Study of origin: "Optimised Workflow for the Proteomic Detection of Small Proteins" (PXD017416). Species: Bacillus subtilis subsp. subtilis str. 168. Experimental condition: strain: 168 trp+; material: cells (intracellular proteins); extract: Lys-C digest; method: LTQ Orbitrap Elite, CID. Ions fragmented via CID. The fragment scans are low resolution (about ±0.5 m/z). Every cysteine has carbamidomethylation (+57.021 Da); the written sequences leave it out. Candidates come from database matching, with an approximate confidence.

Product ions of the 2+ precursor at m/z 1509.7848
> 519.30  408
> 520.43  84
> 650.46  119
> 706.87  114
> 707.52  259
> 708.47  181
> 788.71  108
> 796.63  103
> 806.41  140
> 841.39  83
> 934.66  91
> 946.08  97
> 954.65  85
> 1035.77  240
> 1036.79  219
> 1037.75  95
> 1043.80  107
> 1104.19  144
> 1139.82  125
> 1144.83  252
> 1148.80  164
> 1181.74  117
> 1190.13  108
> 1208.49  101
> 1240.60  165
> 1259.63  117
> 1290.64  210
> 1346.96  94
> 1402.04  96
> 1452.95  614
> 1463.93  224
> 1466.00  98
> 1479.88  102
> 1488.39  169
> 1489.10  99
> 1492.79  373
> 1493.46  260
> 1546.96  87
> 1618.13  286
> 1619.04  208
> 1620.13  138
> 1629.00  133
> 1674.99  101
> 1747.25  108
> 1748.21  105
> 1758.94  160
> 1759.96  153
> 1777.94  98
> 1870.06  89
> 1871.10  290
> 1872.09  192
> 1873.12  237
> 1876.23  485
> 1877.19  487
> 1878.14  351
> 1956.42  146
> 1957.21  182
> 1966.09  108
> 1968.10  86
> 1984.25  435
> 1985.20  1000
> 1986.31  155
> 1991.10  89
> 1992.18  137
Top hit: DIVIVTTANTDEEARELLTQVGMPFQK
Assignment confidence: high, 90%
Elemental formula: C131H216N34O45S
Calculated mass: 3017.5380 Da
Precursor error: +5.7 ppm
Share of listed intensity explained: 35%
Cleavages seen: 12 of 26
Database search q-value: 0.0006
Protein: Large ribosomal subunit protein uL5 (rplE, P12877)
Observed mass: 3017.555 Da
Stretches of unproven order: D1-T10, E16-L17, Q20-V21, P24-K27
Peak annotations:
> 519.30  408 "y_4"
> 520.43  84 "y_4 13C"
> 650.46  119 "y_5"
> 706.87  114 "n/a"
> 707.52  259 "y_6"
> 708.47  181 "n/a"
> 788.71  108 "n/a"
> 796.63  103 "n/a"
> 806.41  140 "n/a"
> 841.39  83 "n/a"
> 934.66  91 "y_8"
> 946.08  97 "n/a"
> 954.65  85 "n/a"
> 1035.77  240 "y_9"
> 1036.79  219 "n/a"
> 1037.75  95 "n/a"
> 1043.80  107 "n/a"
> 1104.19  144 "n/a"
> 1139.82  125 "n/a"
> 1144.83  252 "n/a"
> 1148.80  164 "y_10"
> 1181.74  117 "n/a"
> 1190.13  108 "n/a"
> 1208.49  101 "n/a"
> 1240.60  165 "n/a"
> 1259.63  117 "n/a"
> 1290.64  210 "n/a"
> 1346.96  94 "n/a"
> 1402.04  96 "n/a"
> 1452.95  614 "n/a"
> 1463.93  224 "n/a"
> 1466.00  98 "n/a"
> 1479.88  102 "n/a"
> 1488.39  169 "n/a"
> 1489.10  99 "n/a"
> 1492.79  373 "n/a"
> 1493.46  260 "n/a"
> 1546.96  87 "y_13"
> 1618.13  286 "y_14"
> 1619.04  208 "y_14 13C"
> 1620.13  138 "n/a"
> 1629.00  133 "b_15"
> 1674.99  101 "n/a"
> 1747.25  108 "y_15"
> 1748.21  105 "y_15 13C"
> 1758.94  160 "n/a"
> 1759.96  153 "n/a"
> 1777.94  98 "n/a"
> 1870.06  89 "n/a"
> 1871.10  290 "b_17"
> 1872.09  192 "b_17 13C"
> 1873.12  237 "n/a"
> 1876.23  485 "y_16"
> 1877.19  487 "y_16 13C"
> 1878.14  351 "n/a"
> 1956.42  146 "n/a"
> 1957.21  182 "n/a"
> 1966.09  108 "n/a"
> 1968.10  86 "n/a"
> 1984.25  435 "b_18"
> 1985.20  1000 "n/a"
> 1986.31  155 "n/a"
> 1991.10  89 "y_17"
> 1992.18  137 "n/a"